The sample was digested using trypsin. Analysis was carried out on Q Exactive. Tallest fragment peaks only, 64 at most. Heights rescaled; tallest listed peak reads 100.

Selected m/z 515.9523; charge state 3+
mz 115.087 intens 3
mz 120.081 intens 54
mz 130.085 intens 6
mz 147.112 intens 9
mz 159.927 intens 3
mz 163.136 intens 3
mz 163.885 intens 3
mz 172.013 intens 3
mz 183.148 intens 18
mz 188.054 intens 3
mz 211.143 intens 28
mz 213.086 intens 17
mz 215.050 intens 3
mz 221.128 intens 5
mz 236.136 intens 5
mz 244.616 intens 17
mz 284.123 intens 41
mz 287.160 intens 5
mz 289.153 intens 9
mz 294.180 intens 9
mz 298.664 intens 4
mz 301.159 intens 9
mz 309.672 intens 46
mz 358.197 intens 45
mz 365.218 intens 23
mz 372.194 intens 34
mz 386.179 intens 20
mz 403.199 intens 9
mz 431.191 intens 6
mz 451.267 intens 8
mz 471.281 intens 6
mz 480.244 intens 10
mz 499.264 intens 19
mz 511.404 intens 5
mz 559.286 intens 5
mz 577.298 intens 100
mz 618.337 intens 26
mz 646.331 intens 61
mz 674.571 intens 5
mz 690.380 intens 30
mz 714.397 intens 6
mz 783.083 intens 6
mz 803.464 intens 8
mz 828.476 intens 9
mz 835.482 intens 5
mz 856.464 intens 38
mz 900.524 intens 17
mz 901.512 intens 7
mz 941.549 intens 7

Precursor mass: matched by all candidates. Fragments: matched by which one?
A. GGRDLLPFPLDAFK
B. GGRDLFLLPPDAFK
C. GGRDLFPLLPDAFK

C, namely GGRDLFPLLPDAFK. Matched b and y ions: 8 for A, 10 for B and 14 for C.

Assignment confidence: 0.99
Fragment assignments: imm(F) (120.081), y1-NH3+ (130.085), y1+ (147.112), int. PL-CO (183.148), int. PL (211.143), int. PD (213.086), int. PDA (284.123), y5++ (289.153), y2+ (294.180), y3+ (365.218), b7++ (372.194), b4+ (386.179), int. PDAF (431.191), y4+ (480.244), b5+ (499.264), y5-H2O+ (559.286), y5+ (577.298), a6+ (618.337), b6+ (646.331), y6+ (690.380), y7+ (803.464), a8+ (828.476), b8+ (856.464), y8+ (900.524)